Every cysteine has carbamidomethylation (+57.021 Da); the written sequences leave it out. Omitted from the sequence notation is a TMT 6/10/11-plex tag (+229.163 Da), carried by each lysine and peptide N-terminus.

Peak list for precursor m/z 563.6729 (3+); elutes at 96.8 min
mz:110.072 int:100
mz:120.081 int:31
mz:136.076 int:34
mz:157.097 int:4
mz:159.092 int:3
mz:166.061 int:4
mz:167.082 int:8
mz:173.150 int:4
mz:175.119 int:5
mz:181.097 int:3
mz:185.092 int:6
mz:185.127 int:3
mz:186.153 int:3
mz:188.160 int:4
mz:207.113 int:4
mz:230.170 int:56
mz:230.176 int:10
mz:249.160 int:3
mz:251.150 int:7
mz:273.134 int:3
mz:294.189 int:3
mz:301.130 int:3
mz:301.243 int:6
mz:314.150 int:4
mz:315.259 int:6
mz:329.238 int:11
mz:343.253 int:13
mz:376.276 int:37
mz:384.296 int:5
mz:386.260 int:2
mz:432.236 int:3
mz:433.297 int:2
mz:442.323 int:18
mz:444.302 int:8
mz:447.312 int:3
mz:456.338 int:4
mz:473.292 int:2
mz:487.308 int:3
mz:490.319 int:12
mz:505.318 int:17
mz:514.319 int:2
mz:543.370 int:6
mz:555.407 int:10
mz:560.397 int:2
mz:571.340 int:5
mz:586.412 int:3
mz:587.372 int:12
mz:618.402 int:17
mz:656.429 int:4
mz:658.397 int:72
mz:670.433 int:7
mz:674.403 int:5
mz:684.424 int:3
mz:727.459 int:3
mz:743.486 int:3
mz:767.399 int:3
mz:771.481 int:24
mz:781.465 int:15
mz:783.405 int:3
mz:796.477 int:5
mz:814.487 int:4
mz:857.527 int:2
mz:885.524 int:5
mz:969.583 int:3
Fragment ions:
110.072: imm H
136.076: imm Y
230.170: whole tag
251.150: int(LH)
273.134: int(HY-CO)
301.130: int(HY)
315.259: a1+
343.253: b1+
376.276: y1+
444.302: b2+
487.308: y2-H2O+
505.318: y2+
543.370: b3+
618.402: y3+
658.397: b4+
743.486: a5+
771.481: b5+
781.465: y4+
Top candidate: LTVDLHYLEK
Confidence in the match: 99%
Modifications: only the fixed ones
Error: +3.2 ppm
Matched intensity: 63%
Backbone bonds with an ion: 9 of 9
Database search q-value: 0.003
Source protein: HAUS augmin-like complex subunit 6 (HAUS6, Q7Z4H7)
Location: 330-339
Residues the ladder does not order: none

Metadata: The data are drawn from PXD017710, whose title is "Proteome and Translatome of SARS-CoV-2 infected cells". Source species: Homo sapiens. Sample details: run type: fraction series; material: cells; fraction: 7. Enzymatic digestion was performed using trypsin. MS/MS on Q Exactive HF, fragmentation by HCD.